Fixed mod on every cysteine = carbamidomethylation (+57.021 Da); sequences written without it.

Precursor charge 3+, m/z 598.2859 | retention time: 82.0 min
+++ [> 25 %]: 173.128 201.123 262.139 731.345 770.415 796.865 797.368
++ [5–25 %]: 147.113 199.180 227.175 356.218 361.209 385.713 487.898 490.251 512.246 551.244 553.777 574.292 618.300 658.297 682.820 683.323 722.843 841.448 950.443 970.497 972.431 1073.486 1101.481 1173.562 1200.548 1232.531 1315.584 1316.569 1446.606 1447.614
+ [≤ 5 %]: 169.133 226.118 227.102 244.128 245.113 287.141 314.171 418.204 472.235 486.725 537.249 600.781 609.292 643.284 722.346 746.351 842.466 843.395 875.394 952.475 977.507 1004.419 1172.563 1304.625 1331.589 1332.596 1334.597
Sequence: SIMPEERPSFEEVDK
Estimated confidence: 99%
Share of listed intensity explained: 61%
Bonds covered: 10 of 14
Neutral mass: 1791.836 Da
Assigned peaks:
* 147.113 = y1
* 262.139 = y2
* 361.209 = y3
* 490.251 = y4
* 950.443 = y8
* 553.777 = y9++
* 618.300 = y10++
* 682.820 = y11++
* 731.345 = y12++
* 487.898 = y12+++
* 796.865 = y13++
* 201.123 = b2
* 843.395 = b7
* 244.128 = y2-H2O
* 245.113 = y2-NH3
* 472.235 = y4-H2O
* 609.292 = y10-H2O++
* 722.346 = y12-H2O++
* 173.128 = a2
* 227.102 = PE internal
* 512.246 = PEER internal
* 683.323 = y11++ iso1
* 722.843 = y12-H2O++ iso1
* 797.368 = y13++ iso1
Apparently also in the isolation window: LLEAPVGVGGER/2 at m/z 598.84, with b2 227.175, b3 356.218, y4 418.204, y6 574.292, y8 770.415, y9 841.448, y10 970.497

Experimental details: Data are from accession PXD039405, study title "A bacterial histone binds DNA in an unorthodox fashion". Experimental condition: organism: Bdellovibrio bacteriovorus; material: cells; extract: whole cell extract; method: Q Exactive, HCD, 120 min gradient. Proteins were subjected to digestion with trypsin. The fragments were produced by HCD.